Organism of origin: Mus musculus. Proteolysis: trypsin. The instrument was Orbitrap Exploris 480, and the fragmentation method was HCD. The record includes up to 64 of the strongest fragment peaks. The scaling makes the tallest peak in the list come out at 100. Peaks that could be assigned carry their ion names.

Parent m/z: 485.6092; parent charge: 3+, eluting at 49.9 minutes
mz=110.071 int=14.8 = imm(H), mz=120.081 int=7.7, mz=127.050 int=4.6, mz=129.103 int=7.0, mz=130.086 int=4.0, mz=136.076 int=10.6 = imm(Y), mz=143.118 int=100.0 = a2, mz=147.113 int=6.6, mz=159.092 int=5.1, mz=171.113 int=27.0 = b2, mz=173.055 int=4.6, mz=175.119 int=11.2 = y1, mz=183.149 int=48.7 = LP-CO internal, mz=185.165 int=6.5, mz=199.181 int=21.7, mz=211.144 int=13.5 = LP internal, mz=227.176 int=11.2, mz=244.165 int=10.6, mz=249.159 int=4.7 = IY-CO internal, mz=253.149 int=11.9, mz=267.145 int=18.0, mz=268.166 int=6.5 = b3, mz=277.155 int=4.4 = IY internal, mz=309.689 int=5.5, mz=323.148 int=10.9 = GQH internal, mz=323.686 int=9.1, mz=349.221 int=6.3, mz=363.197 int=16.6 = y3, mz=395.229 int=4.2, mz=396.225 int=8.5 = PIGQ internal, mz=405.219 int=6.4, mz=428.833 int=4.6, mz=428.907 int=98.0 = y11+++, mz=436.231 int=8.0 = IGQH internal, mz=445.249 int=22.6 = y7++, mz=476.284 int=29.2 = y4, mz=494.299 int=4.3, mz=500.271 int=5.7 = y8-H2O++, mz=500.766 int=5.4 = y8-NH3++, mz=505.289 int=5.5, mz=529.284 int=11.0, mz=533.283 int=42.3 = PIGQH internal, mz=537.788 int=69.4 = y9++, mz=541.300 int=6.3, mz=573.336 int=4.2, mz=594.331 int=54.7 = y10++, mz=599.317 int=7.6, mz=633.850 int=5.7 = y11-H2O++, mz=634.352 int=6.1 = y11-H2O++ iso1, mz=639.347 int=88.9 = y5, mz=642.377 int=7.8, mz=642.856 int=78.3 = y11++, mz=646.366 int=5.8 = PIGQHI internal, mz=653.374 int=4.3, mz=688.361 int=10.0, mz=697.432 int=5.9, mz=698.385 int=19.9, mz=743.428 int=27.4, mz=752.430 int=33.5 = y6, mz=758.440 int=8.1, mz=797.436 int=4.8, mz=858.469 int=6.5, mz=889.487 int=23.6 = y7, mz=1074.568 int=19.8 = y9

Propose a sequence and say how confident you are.
GLPIGQHIYLSTR (high)